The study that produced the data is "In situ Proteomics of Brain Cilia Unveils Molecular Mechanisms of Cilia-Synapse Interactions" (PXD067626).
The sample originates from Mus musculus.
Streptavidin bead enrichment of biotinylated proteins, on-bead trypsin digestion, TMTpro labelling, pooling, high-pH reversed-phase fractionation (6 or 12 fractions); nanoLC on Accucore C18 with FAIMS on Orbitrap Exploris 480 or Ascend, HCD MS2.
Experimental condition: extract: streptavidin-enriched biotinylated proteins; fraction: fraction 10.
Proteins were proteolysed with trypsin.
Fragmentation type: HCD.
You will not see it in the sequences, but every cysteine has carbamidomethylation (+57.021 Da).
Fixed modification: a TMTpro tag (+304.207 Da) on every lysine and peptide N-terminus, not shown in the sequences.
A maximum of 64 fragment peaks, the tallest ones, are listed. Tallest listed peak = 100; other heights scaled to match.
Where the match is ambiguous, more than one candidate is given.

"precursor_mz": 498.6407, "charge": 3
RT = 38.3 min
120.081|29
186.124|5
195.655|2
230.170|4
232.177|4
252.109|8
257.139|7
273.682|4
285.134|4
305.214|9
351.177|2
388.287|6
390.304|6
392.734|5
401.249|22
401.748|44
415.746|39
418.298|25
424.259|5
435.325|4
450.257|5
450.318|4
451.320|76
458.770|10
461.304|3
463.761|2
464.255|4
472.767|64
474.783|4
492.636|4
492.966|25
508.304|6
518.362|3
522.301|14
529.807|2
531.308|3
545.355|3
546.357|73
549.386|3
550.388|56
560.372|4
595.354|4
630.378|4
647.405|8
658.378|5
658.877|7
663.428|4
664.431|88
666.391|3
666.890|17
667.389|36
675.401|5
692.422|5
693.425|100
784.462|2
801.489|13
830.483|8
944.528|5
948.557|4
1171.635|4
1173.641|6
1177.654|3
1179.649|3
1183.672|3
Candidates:
- IQFHNVK 98%
Modifications: only the fixed ones; Elemental formula: C57[13C]14H114N14[15N]4O16; Bond coverage: 6 of 6; Precursor neutral mass: 1492.900 Da; Residues the ladder does not order: none
Peak identities: imm F at 120.081 | internal HN at 252.109 | internal FH-CO at 257.139 | internal FH at 285.134 | cleaved tag at 305.214 | internal HNV at 351.177 | a1 at 390.304 | y4-NH3++ at 392.734 | y4++ at 401.249 | b4++ at 415.746 | b1 at 418.298 | y1 at 451.320 | b5-H2O++ at 463.761 | b5-NH3++ at 464.255 | b5++ at 472.767 | y5++ at 474.783 | parent-H2O+++ at 492.636 | parent-NH3+++ at 492.966 | a2 at 518.362 | b6++ at 522.301 | b2 at 546.357 | y2 at 550.388 | y3-NH3 at 647.405 | y3 at 664.431 | b3 at 693.425 | y4-NH3 at 784.462 | y4 at 801.489 | b4 at 830.483 | b5 at 944.528 | y5 at 948.557